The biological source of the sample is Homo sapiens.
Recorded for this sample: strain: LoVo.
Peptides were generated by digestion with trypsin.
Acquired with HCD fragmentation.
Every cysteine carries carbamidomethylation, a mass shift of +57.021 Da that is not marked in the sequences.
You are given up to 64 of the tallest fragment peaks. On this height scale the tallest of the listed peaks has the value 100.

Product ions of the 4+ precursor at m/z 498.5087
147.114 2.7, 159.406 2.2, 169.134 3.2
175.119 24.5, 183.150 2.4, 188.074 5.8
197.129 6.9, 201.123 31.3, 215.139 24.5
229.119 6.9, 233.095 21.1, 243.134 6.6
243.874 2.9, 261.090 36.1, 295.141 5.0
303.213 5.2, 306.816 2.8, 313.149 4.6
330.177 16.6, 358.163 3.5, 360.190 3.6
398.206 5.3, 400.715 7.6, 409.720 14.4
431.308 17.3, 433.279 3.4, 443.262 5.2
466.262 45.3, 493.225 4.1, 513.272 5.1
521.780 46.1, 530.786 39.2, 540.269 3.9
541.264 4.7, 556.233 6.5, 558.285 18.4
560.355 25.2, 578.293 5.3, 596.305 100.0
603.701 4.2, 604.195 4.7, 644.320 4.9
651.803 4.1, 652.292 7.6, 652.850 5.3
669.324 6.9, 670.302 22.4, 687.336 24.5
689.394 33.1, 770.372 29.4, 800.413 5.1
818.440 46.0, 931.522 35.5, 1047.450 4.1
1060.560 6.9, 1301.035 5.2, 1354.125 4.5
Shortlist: {"[Carbamyl]-KSALDEIMEIEEEKKR": "99%"}
Explained intensity: 84%; Bonds covered: 14 of 15; Species: Homo sapiens; Neutral mass: 1990.006 Da; Residues whose order the peaks leave open: K1-S2
Marked peaks: y1 = 175.119 | internal LD-CO = 201.123 | internal EI-CO = 215.139 | internal LD = 229.119 | internal ME-CO = 233.095 | internal EI = 243.134 | internal ME = 261.090 | y2 = 303.213 | b3-NH3 = 313.149 | b3 = 330.177 | internal LDE = 358.163 | b7²⁺ = 400.715 | y6²⁺ = 409.720 | y3 = 431.308 | b4 = 443.262 | y7²⁺ = 466.262 | y8-H2O²⁺ = 521.780 | y8²⁺ = 530.786 | b5-H2O = 540.269 | b5-NH3 = 541.264 | b5 = 558.285 | y4 = 560.355 | y14³⁺ = 578.293 | y9²⁺ = 596.305 | y10²⁺ = 652.850 | b6-H2O = 669.324 | b6-NH3 = 670.302 | b6 = 687.336 | y5 = 689.394 | b7 = 800.413 | y6 = 818.440 | y7 = 931.522 | y8 = 1060.560